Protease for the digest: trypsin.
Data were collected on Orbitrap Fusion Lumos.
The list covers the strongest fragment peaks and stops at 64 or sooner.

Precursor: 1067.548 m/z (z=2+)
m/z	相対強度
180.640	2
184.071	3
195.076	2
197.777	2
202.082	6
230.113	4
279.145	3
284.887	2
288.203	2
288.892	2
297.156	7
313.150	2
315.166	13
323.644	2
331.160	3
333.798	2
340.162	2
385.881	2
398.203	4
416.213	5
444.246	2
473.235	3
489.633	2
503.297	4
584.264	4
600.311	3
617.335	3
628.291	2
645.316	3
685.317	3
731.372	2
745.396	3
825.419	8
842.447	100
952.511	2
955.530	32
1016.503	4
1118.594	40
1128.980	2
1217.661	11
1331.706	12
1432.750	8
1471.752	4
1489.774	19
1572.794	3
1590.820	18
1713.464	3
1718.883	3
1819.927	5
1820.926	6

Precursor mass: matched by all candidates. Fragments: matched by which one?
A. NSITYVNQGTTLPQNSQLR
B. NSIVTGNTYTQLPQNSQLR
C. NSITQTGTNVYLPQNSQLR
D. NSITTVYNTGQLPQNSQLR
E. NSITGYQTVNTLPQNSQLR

C, i.e. NSITQTGTNVYLPQNSQLR. Matched fragment ions of the b and y series: 11 for A, 9 for B, 19 for C, 11 for D and 12 for E.

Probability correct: 0.99
Labelled peaks:
- y7, 842.447
- y9, 1118.594
- y8, 955.530
- y13, 1489.774
- y14, 1590.820
- b3, 315.166
- y11, 1331.706
- y10, 1217.661
- y12, 1432.750
- y7-NH3, 825.419
- b3-H2O, 297.156
- y16 isotope, 1820.926
- b2, 202.082
- y16, 1819.927
- b4, 416.213
- int. TQ, 230.113
- y4, 503.297
- b10, 1016.503
- y13-H2O, 1471.752
- b4-H2O, 398.203
- int. TQT, 331.160
- b7-NH3, 685.317
- b6, 645.316
- y5, 617.335
- y5-NH3, 600.311
- y6, 745.396
- y15, 1718.883
- b2-H2O, 184.071
- int. ITQT, 444.246
- b6-NH3, 628.291
- int. TQT-H2O, 313.150
- y2, 288.203
- int. PQN, 340.162